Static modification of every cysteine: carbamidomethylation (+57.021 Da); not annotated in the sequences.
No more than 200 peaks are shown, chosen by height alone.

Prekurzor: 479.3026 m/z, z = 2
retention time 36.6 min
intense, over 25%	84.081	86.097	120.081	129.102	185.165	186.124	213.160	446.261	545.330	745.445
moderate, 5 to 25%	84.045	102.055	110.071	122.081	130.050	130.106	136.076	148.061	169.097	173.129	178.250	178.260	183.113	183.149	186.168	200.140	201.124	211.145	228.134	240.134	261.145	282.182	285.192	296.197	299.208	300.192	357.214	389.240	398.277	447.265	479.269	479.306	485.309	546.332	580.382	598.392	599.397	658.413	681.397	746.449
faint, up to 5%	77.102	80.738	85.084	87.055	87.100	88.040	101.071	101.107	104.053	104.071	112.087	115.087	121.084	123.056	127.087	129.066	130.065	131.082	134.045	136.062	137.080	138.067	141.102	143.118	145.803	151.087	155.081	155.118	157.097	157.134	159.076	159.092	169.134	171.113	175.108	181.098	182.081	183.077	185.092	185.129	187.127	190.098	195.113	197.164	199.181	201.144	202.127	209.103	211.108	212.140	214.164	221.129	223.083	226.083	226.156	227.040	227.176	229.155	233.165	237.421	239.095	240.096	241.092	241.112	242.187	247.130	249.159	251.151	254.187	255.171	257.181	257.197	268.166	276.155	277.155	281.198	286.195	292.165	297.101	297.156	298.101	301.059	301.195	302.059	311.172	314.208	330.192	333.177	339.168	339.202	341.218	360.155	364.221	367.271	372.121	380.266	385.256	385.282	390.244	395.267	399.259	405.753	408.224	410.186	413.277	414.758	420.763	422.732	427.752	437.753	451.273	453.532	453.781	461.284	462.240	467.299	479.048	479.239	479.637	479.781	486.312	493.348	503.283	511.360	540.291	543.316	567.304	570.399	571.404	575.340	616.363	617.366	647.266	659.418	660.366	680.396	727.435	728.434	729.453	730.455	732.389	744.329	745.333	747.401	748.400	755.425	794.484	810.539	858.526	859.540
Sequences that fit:
  VLSLVGKLE	99%
PTMs: none
Formula: C44H80N10O13
Mass error: +0.0 ppm
Share of listed intensity explained: 62%
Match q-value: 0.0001
Protein: U5 small nuclear ribonucleoprotein 200 kDa helicase (SNRNP200, O75643)
Protein positions: 40-48
Order not shown by the fragments: none
Fragment ions: 148.061 y1 | 261.145 y2 | 389.240 y3 | 446.261 y4 | 545.330 y5 | 658.413 y6 | 745.445 y7 | 858.526 y8 | 213.160 b2 | 300.192 b3 | 413.277 b4 | 810.539 b8 | 130.050 y1-H2O | 727.435 y7-H2O | 364.221 y7-H2O^2 | 420.763 y8-H2O^2 | 282.182 b3-H2O | 395.267 b4-H2O | 185.165 a2 | 385.282 a4 | 479.306 parent^2 | 129.102 VG-CO internal | 157.097 VG internal | 173.129 LS-CO internal | 183.113 LS-H2O internal | 186.124 GK internal | 201.124 LS internal | 242.187 KL internal | 285.192 VGK internal | 296.197 LSL-H2O internal | 299.208 GKL internal | 314.208 LSL internal | 357.214 SLVG internal | 398.277 LVGK internal | 84.045 E-H2O immonium | 84.081 K-NH3 immonium | 86.097 L/I immonium | 101.107 K immonium | 102.055 E immonium | 85.084 K-NH3 immonium M+1 | 87.100 L/I immonium M+1 | 130.106 VG-CO internal M+1 | 186.168 a2 M+1 | 187.127 GK internal M+1 | 202.127 LS internal M+1 | 214.164 b2 M+1 | 286.195 VGK internal M+1 | 301.195 b3 M+1 | 390.244 y3 M+1 | 447.265 y4 M+1 | 546.332 y5 M+1 | 659.418 y6 M+1 | 728.434 y7-H2O M+1 | 746.449 y7 M+1

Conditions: The sample was prepared from Homo sapiens. HA/SBP-tagged ACAD10 affinity-purified from HepG2 lysate with anti-HA or streptavidin beads; S-Trap digestion with trypsin/LysC; nano-LC reversed-phase C18 gradient; Orbitrap Fusion Lumos DDA with HCD, Orbitrap MS1/MS2; Proteome Discoverer Sequest search. Recorded for this sample: material: cell lysate affinity pull-down; extract: anti-HA pull-down. Fragmentation by HCD; spectra measured on Orbitrap Fusion Lumos.